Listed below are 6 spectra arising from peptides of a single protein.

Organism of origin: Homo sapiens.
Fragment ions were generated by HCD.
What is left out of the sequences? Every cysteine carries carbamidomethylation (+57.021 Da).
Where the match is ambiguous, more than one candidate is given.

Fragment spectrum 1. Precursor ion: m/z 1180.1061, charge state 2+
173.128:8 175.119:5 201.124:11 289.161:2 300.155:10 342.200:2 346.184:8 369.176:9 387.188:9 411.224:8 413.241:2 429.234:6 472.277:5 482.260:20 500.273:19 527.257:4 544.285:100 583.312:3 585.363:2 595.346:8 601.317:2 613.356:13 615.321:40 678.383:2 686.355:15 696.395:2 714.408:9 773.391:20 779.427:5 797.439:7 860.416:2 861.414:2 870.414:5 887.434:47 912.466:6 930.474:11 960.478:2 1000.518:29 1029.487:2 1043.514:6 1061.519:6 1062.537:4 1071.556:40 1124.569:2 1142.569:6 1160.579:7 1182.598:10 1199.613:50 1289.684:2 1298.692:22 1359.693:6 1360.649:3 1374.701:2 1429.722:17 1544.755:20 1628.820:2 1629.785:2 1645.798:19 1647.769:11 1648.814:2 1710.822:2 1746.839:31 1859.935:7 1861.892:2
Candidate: SLLDALTTDMVQAINSAAPTGGGR
Confidence: 99%
Also possible: none found
Peaks accounted for: 175.119 (y1) | 289.161 (y3) | 346.184 (y4) | 544.285 (y6) | 615.321 (y7) | 686.355 (y8) | 773.391 (y9) | 887.434 (y10) | 1000.518 (y11) | 1071.556 (y12) | 1199.613 (y13) | 1298.692 (y14) | 1429.722 (y15) | 1544.755 (y16) | 1645.798 (y17) | 1746.839 (y18) | 1859.935 (y19) | 201.124 (b2) | 429.234 (b4) | 500.273 (b5) | 613.356 (b6) | 714.408 (b7) | 930.474 (b9) | 1061.519 (b10) | 1160.579 (b11) | 1359.693 (b13) | 527.257 (y6-17) | 870.414 (y10-17) | 411.224 (b4-18) | 482.260 (b5-18) | 595.346 (b6-18) | 696.395 (b7-18) | 797.439 (b8-18) | 912.466 (b9-18) | 1043.514 (b10-18) | 1142.569 (b11-18) | 173.128 (a2) | 472.277 (a5) | 585.363 (a6) | 300.155 (LDA internal) | 342.200 (LLD internal) | 413.241 (LLDA internal)

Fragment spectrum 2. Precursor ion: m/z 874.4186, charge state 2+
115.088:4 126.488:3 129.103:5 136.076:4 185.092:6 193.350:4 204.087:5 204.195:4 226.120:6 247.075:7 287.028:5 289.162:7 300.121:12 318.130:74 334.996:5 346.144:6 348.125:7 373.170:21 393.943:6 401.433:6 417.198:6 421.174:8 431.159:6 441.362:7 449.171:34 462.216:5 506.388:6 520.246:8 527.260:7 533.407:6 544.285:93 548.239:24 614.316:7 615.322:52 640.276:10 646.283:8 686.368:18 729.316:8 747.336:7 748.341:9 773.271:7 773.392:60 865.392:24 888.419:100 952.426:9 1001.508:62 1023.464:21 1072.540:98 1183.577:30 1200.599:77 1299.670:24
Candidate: TTDMVQAIN[+0.9840]SAAPTGGGR
Confidence: 99%
Also possible: none found
Peaks accounted for: 289.162 (y3) | 544.285 (y6) | 615.322 (y7) | 773.392 (y9) | 888.419 (y10) | 1001.508 (y11) | 1072.540 (y12) | 1200.599 (y13) | 1299.670 (y14) | 318.130 (b3) | 449.171 (b4) | 548.239 (b5) | 747.336 (b7) | 527.260 (y6-17) | 1183.577 (y13-17) | 185.092 (b2-18) | 300.121 (b3-18) | 431.159 (b4-18) | 421.174 (a4) | 520.246 (a5) | 247.075 (DM internal) | 346.144 (DMV internal) | 348.125 (TDM internal)

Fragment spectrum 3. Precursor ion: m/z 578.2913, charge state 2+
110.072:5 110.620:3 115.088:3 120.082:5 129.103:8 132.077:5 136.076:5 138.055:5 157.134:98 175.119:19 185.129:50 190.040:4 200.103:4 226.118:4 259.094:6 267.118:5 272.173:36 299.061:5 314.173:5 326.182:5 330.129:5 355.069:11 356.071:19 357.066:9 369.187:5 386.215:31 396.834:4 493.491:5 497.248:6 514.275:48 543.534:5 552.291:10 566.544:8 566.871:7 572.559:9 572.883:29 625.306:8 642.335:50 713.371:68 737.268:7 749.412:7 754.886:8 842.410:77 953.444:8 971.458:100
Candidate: ALEEAQQNPR
Confidence: 99%
Also possible: none found
Peaks accounted for: 175.119 (y1) | 272.173 (y2) | 386.215 (y3) | 514.275 (y4) | 642.335 (y5) | 713.371 (y6) | 842.410 (y7) | 971.458 (y8) | 185.129 (b2) | 314.173 (b3) | 369.187 (y3-17) | 497.248 (y4-17) | 625.306 (y5-17) | 953.444 (y8-18) | 157.134 (a2) | 200.103 (AQ internal) | 259.094 (EE internal) | 330.129 (EEA internal)

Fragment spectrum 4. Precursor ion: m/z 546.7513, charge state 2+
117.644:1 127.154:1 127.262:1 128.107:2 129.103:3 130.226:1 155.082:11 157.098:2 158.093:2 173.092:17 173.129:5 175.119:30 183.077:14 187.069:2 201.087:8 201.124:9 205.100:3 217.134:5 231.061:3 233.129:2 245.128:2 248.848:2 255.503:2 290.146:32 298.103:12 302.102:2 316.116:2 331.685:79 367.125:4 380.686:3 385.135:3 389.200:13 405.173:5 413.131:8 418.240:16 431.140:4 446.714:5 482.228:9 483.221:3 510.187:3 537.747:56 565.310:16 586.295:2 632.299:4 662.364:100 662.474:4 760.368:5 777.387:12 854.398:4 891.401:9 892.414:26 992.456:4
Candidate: EADDPFKDR
Confidence: 99%
Also possible: none found
Peaks accounted for: 175.119 (y1) | 290.146 (y2) | 418.240 (y3) | 565.310 (y4) | 662.364 (y5) | 331.685 (y5(2+)) | 777.387 (y6) | 389.200 (y6(2+)) | 892.414 (y7) | 446.714 (y7(2+)) | 482.228 (y8(2+)) | 201.087 (b2) | 316.116 (b3) | 431.140 (b4) | 158.093 (y1-17) | 760.368 (y6-17) | 380.686 (y6-17(2+)) | 183.077 (b2-18) | 298.103 (b3-18) | 413.131 (b4-18) | 510.187 (b5-18) | 173.092 (a2) | 537.747 (precursor-18(2+)) | 217.134 (PF-28 internal) | 231.061 (DD internal) | 245.128 (PF internal)

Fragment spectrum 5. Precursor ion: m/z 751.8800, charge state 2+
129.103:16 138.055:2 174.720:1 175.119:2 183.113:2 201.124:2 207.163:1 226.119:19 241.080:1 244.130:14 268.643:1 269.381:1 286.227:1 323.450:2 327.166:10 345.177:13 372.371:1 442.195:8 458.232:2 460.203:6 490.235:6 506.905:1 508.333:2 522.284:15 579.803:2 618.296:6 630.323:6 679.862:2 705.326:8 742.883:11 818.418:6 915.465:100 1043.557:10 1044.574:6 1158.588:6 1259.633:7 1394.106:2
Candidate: GSVTDKPLSQGNSGR
Confidence: 99%
Also possible: none found
Peaks accounted for: 175.119 (y1) | 490.235 (y5) | 618.296 (y6) | 705.326 (y7) | 818.418 (y8) | 915.465 (y9) | 458.232 (y9(2+)) | 1043.557 (y10) | 522.284 (y10(2+)) | 1158.588 (y11) | 579.803 (y11(2+)) | 1259.633 (y12) | 630.323 (y12(2+)) | 679.862 (y13(2+)) | 244.130 (b3) | 345.177 (b4) | 460.203 (b5) | 226.119 (b3-18) | 327.166 (b4-18) | 442.195 (b5-18) | 742.883 (precursor-18(2+)) | 183.113 (VT-18 internal) | 201.124 (VT internal)

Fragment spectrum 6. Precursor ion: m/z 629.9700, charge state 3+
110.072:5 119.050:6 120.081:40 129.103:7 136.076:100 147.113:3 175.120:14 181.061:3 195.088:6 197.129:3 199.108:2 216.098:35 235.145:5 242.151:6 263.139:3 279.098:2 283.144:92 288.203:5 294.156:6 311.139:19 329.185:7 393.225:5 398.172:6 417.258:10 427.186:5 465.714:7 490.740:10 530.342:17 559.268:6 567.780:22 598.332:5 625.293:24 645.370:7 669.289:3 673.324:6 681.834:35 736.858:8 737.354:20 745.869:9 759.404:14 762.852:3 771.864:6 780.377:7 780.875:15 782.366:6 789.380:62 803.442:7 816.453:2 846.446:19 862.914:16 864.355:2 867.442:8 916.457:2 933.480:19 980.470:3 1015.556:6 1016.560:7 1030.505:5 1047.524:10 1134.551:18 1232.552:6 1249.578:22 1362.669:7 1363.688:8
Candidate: YFSQLDSNSSNDINKR
Confidence: 99%
Also possible: none found
Peaks accounted for: 175.120 (y1) | 417.258 (y3) | 530.342 (y4) | 645.370 (y5) | 759.404 (y6) | 846.446 (y7) | 933.480 (y8) | 1047.524 (y9) | 1134.551 (y10) | 567.780 (y10(2+)) | 1249.578 (y11) | 625.293 (y11(2+)) | 1362.669 (y12) | 681.834 (y12(2+)) | 745.869 (y13(2+)) | 789.380 (y14(2+)) | 862.914 (y15(2+)) | 311.139 (b2) | 398.172 (b3) | 916.457 (y8-17) | 1030.505 (y9-17) | 559.268 (y10-17(2+)) | 1232.552 (y11-17) | 673.324 (y12-17(2+)) | 736.858 (y13-18(2+)) | 737.354 (y13-17(2+)) | 780.377 (y14-18(2+)) | 780.875 (y14-17(2+)) | 283.144 (a2) | 216.098 (SQ internal) | 242.151 (QL internal) | 329.185 (SQL internal) | 120.081 (immonium F) | 136.076 (immonium Y)

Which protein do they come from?
SPARC-related modular calcium-binding protein 1 (SMOC1, Q9H4F8).

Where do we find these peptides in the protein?
GSVTDKPLSQGNSGR (160-174), ALEEAQQNPR (234-243), EADDPFKDR (302-310), SLLDALTTDMVQAINSAAPTGGGR (326-349), TTDMVQAINSAAPTGGGR (332-349), YFSQLDSNSSNDINKR (367-382).

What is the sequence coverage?
They cover 17% of the protein, 74 of its 434 residues.